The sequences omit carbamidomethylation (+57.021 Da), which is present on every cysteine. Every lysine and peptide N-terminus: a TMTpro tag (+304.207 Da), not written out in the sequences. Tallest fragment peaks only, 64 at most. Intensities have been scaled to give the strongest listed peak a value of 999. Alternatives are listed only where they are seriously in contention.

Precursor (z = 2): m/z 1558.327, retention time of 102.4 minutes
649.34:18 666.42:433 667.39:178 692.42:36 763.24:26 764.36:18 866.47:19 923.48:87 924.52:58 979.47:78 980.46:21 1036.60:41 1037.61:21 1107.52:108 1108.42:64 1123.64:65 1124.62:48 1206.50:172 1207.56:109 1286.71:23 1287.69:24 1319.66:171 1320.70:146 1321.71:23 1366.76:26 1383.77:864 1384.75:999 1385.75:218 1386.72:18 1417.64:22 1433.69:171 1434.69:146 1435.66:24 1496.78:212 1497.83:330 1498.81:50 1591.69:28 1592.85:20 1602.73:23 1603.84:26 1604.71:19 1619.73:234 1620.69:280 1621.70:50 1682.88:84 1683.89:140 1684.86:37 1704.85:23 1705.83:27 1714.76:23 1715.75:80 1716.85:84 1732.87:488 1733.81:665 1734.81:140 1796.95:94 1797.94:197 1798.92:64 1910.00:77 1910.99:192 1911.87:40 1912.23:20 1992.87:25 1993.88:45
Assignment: DGSQASEQVLNWLPYSLGSIPPTVPR (prob. 0.99)
Elemental formula: C134[13C]7H220N34[15N]2O43 | Monoisotopic mass: 3114.6311 Da | Cleavages seen: 14 of 25
Fragment assignments:
y6: 666.42
y8: 866.47
y9: 923.48
y10: 1036.60
y11: 1123.64
y12: 1286.71
y13: 1383.77
y14: 1496.78
y15: 1682.88
y16: 1796.95
y17: 1910.00
b5: 763.24
b7: 979.47
b8: 1107.52
b9: 1206.50
b10: 1319.66
b11: 1433.69
b12: 1619.73
b13: 1732.87
b15: 1992.87
y6-NH3: 649.34
y13-NH3: 1366.76
b12-NH3: 1602.73
b13-H2O: 1714.76
b13-NH3: 1715.75
a12: 1591.69
a13: 1704.85
y6+i: 667.39
y9+i: 924.52
b7+i: 980.46
y10+i: 1037.61
b8+i: 1108.42
y11+i: 1124.62
b9+i: 1207.56
b10+i: 1320.70
b11+i: 1434.69
b12-NH3+i: 1603.84
b12+i: 1620.69
b13-NH3+i: 1716.85

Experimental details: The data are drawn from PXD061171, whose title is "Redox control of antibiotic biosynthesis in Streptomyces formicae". The sample originates from Streptomyces formicae. Experimental condition: material: whole-cell biomass; medium: SFM agar; time: 5 days growth. Enzymatic digestion was performed using trypsin. Fragmentation by CID; spectra measured on Orbitrap Eclipse. Fragments were measured at unit resolution, so match them within 0.5 m/z.